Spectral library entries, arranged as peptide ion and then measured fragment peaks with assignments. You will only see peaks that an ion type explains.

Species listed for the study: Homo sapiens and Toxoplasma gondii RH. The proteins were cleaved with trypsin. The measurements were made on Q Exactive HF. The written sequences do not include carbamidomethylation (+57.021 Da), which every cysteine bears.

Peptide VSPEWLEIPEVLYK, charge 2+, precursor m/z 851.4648
748.426	100 y6
990.559	76 y8
1289.711	52 y10
1103.627	48 y9
861.510	41 y7
413.182	18 internal PEW
655.309	12 internal PEWLE
326.171	9 internal PEV
526.270	7 internal PEWL
602.320	7 internal PEVLY
439.257	7 internal IPEV
522.328	6 y4
429.214	5 internal EWL
136.076	5 immonium Y
342.202	4 internal EVL
310.177	4 y2
147.113	3 y1
129.103	3 y1-H2O
159.092	3 immonium W
314.136	3 internal SPE
340.188	3 internal EIP
130.087	2 y1-NH3
Assignment confidence: 99%

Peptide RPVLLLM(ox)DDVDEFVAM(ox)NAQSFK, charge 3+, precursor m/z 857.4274
1412.708	100 b12
1069.578	94 b9
912.428	74 y8
848.425	72 y8-CH4SO
821.419	71 b14-NH3++
1283.656	41 b11
1011.485	38 y9
947.492	33 y9-CH4SO
1168.629	33 b10
841.387	31 y7
692.487	30 b6
777.388	25 y7-CH4SO
694.359	22 y6
579.398	20 b5
1005.579	18 b9-CH4SO
1150.539	15 y20-NH3++
839.517	13 b7
310.213	10 internal PVL
120.081	10 immonium F
381.215	10 y3
642.342	9 b11++
954.555	8 b8
466.316	7 b4
535.294	7 b9++
580.309	6 y5
392.146	5 internal DEF
491.183	4 internal LM(ox)DD
129.103	4 y1-H2O
353.228	3 b3
492.248	3 y4-NH3
294.183	3 y2
147.113	3 y1
526.285	3 b9-H2O++
404.160	2 internal AM(ox)NA
Assignment confidence: 99%

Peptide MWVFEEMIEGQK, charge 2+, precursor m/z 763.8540
1110.520	100 y9
1209.587	81 y10
963.454	30 y8
834.402	29 y7
318.128	22 b2
1092.520	20 y9-H2O
290.133	19 a2
705.351	16 y6
461.237	12 y4
315.163	7 y3-NH3
332.196	6 y3
574.320	6 y5
945.436	6 y8-H2O
120.081	6 immonium F
537.202	4 internal FEEM
406.163	3 internal FEE
129.103	3 y1-H2O
159.092	3 immonium W
417.199	3 b3
147.113	2 y1
443.226	2 y4-H2O
258.146	2 y2-NH3
275.173	1 y2
376.185	1 internal VFE
Assignment confidence: 99%

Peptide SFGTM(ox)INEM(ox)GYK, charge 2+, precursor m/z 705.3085
1111.514	100 y10-CH4SO
757.317	100 y6
806.408	93 y7-CH4SO
870.405	84 y7
953.440	64 y8-CH4SO
693.320	49 y6-CH4SO
207.113	44 a2
1017.439	42 y8
1175.511	27 y10
514.235	20 y4
450.235	12 y4-CH4SO
367.200	10 y3
129.103	10 y1-H2O
643.274	10 y5
147.113	8 y1
235.108	8 b2
551.240	6 y9-NH3++
292.130	6 b3
120.081	5 immonium F
522.201	5 b5-H2O
310.178	5 y2
136.076	4 immonium Y
130.087	4 y1-NH3
Assignment confidence: 99%

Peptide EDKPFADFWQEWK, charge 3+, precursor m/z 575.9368
776.376	100 y5
573.270	68 y4-NH3
785.344	61 b7-H2O
599.285	49 b5-H2O
590.296	40 y4
923.444	34 y6
333.192	32 y2
431.193	27 internal PFAD
120.081	25 immonium F
159.092	25 immonium W
803.358	24 b7
670.319	24 b6-H2O
462.235	21 y3
444.224	20 y3-H2O
245.129	13 internal PF
316.165	11 y2-NH3
217.134	10 internal PF-CO
452.215	8 b4-H2O
129.102	8 y1-H2O
147.113	7 y1
235.109	3 internal DF-CO
219.116	3 internal FA
263.104	2 internal DF
227.067	1 b2-H2O
Assignment confidence: 99%